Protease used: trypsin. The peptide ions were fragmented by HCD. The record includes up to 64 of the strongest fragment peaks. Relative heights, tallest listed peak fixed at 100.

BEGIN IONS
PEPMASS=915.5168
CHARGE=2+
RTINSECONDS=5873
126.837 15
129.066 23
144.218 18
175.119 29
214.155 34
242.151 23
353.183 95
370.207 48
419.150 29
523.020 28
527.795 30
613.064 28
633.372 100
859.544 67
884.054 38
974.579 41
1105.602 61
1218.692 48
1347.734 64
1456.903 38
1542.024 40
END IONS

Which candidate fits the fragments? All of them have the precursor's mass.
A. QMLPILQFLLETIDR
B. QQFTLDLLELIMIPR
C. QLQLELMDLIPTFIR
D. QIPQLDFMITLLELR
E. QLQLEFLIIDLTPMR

QLQLELMDLIPTFIR, candidate C. Match counts for b and y ions: 1 for A, 1 for B, 9 for C, 2 for D and 5 for E.

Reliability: 99%
Assignments: y5 (633.372); b3-NH3 (353.183); y7 (859.544); y11 (1347.734); y9 (1105.602); b3 (370.207); y10 (1218.692); y8 (974.579); a2 (214.155); y1 (175.119); b2 (242.151)